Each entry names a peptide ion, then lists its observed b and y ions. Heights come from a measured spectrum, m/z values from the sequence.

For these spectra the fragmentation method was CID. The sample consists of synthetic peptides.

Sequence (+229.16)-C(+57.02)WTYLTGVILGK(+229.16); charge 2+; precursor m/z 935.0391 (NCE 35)
916.603(1.000) = y7
815.555(0.760) = y6
659.465(0.700) = y4
953.475(0.610) = b5
1210.613(0.580) = b8
433.297(0.570) = y2
840.391(0.570) = b4
546.381(0.560) = y3
1323.697(0.510) = b9
1029.687(0.480) = y8
1054.523(0.460) = b6
1293.798(0.430) = y10
1192.750(0.390) = y9
376.276(0.380) = y1
677.328(0.360) = b3
1436.781(0.330) = b10
1479.877(0.310) = y11
1111.544(0.300) = b7
390.201(0.290) = b1
576.280(0.260) = b2
1493.802(0.220) = b11
758.534(0.180) = y5
740.442(0.030) = y11++
458.805(0.020) = y7++
647.403(0.020) = y10++
515.347(0.010) = y8++

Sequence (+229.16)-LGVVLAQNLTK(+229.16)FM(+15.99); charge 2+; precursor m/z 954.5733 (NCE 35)
798.516(1.000) = b11++
872.050(0.750) = b12++
598.413(0.625) = b4
711.497(0.625) = b5
499.344(0.500) = b3
782.534(0.375) = b6
1197.650(0.375) = y8
400.276(0.250) = b2
771.427(0.250) = y4
910.592(0.250) = b7
998.554(0.250) = y6
1137.719(0.250) = b9
1310.734(0.250) = y9
599.329(0.125) = y8++
670.380(0.125) = y3
783.450(0.125) = y12++
1024.635(0.125) = b8
1126.613(0.125) = y7
1238.767(0.125) = b10
1409.802(0.125) = y10

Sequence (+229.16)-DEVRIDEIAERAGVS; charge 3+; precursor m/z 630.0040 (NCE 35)
707.886(1.000) = y13++
479.264(0.780) = b6++
474.240(0.430) = b2
931.484(0.390) = y9
772.407(0.200) = y14++
802.442(0.170) = y8
345.197(0.160) = b1
543.785(0.160) = b7++
689.358(0.150) = y7
365.208(0.140) = b4++
700.367(0.120) = b10++
489.278(0.090) = y5
573.308(0.070) = b3
618.321(0.070) = y6
635.846(0.070) = b9++
600.327(0.060) = b8++
842.493(0.040) = b5
1046.511(0.040) = y10
1159.595(0.040) = y11
421.750(0.030) = b5++
813.936(0.030) = b12++
658.352(0.020) = y12++
729.409(0.020) = b4
580.301(0.010) = y11++
891.981(0.010) = b14++

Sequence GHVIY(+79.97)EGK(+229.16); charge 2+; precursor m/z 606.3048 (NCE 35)
918.453(1.000) = y5
805.369(0.730) = y4
294.156(0.710) = b3
1017.522(0.580) = y6
562.340(0.430) = y3
433.297(0.420) = y2
195.088(0.370) = b2
509.265(0.270) = y6++
376.276(0.230) = y1
650.270(0.230) = b5
407.240(0.210) = b4
779.312(0.210) = b6
577.794(0.200) = y7++
836.334(0.100) = b7
459.730(0.040) = y5++
390.160(0.020) = b6++
418.671(0.020) = b7++
403.188(0.010) = y4++

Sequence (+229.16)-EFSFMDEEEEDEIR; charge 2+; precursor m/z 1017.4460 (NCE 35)
986.449(1.000) = b6
1048.443(0.680) = y8
1617.646(0.270) = b11
919.400(0.210) = y7
417.246(0.190) = y3
1244.534(0.190) = b8
740.382(0.180) = b4
1115.492(0.180) = b7
871.422(0.170) = b5
1746.689(0.170) = b12
359.213(0.160) = b1
790.358(0.160) = y6
1675.679(0.160) = y13
1163.470(0.150) = y9
1294.510(0.150) = y10
1373.577(0.150) = b9
1528.611(0.150) = y12
593.313(0.130) = b3
661.315(0.130) = y5
506.281(0.120) = b2
1502.620(0.120) = b10
1441.579(0.110) = y11
532.273(0.100) = y4
288.203(0.070) = y2
1859.773(0.070) = b13
582.239(0.020) = y9++
721.293(0.010) = y11++

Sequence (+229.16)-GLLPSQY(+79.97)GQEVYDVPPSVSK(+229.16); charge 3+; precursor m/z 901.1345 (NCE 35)
843.514(1.000) = y6
422.260(0.660) = y6++
513.360(0.210) = b3
1858.883(0.140) = b14
376.276(0.110) = y1
463.308(0.110) = y2
746.461(0.080) = y5
825.503(0.070) = b6
788.925(0.060) = y12++
1068.533(0.060) = b7
400.276(0.050) = b2
649.408(0.050) = y4
1057.609(0.050) = y8
1253.613(0.050) = b9
373.734(0.040) = y5++
562.376(0.040) = y3
817.435(0.040) = y13++
942.582(0.040) = y7
1220.672(0.030) = y9
1382.656(0.030) = b10
471.795(0.020) = y7++
610.413(0.020) = b4
660.374(0.020) = y10++
697.445(0.020) = b5
938.950(0.020) = y14++
1002.979(0.020) = y15++
1046.495(0.020) = y16++
1125.554(0.020) = b8
1481.724(0.020) = b11
1644.787(0.020) = b12
529.308(0.010) = y8++
724.895(0.010) = y11++
1095.022(0.010) = y17++
1208.106(0.010) = y19++

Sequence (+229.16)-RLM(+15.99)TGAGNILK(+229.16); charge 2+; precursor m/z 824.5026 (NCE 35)
376.276(1.000) = y1
1272.730(0.652) = b10
901.567(0.478) = y7
489.360(0.435) = y2
386.271(0.261) = b1
747.438(0.261) = b4
773.508(0.261) = y5
1002.615(0.261) = y8
636.868(0.217) = b10++
1159.646(0.217) = b9
1262.734(0.174) = y10
499.355(0.130) = b2
580.326(0.130) = b9++
602.444(0.130) = y3
716.487(0.130) = y4
844.545(0.130) = y6
1046.561(0.130) = b8
523.784(0.087) = b8++
646.391(0.087) = b3
875.497(0.087) = b6
1149.650(0.087) = y9
387.258(0.043) = y5++
804.460(0.043) = b5